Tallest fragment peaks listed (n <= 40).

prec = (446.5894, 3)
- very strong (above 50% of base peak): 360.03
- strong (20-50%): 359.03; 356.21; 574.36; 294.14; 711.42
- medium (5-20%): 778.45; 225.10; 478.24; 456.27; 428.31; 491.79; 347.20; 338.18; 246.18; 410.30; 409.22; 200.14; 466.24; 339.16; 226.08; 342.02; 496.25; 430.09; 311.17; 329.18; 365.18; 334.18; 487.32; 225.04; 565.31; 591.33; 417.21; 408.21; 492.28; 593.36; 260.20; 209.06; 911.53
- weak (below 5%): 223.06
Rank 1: QNLASIHSLQVK 0.99
Molecular formula: C58H100N18O18 | Error: +0.1 ppm | Intensity explained: 43% | Bonds covered: 6 of 11 | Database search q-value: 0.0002 | Protein's organism: Rattus norvegicus
Annotated peaks:
| m/z | ion |
|---|---|
| 246.18 | y2 |
| 487.32 | y4 |
| 574.36 | y5 |
| 711.42 | y6 |
| 356.21 | y6++ |
| 911.53 | y8 |
| 456.27 | y8++ |
| 491.79 | y9++ |
| 347.20 | y6-H2O++ |
| 225.10 | b2-H2O |
| 226.08 | b2-NH3 |
| 338.18 | b3-H2O |
| 339.16 | b3-NH3 |
| 409.22 | b4-H2O |
| 496.25 | b5-H2O |
| 417.21 | b8-H2O++ |
| 311.17 | int. SLQ-H2O |
| 329.18 | int. SLQ |
| 466.24 | int. HSLQ |

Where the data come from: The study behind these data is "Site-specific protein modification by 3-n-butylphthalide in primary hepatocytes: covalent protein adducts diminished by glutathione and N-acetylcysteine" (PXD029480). Origin (species): Rattus norvegicus. Digest: trypsin. The measurements were made on Q Exactive HF-X.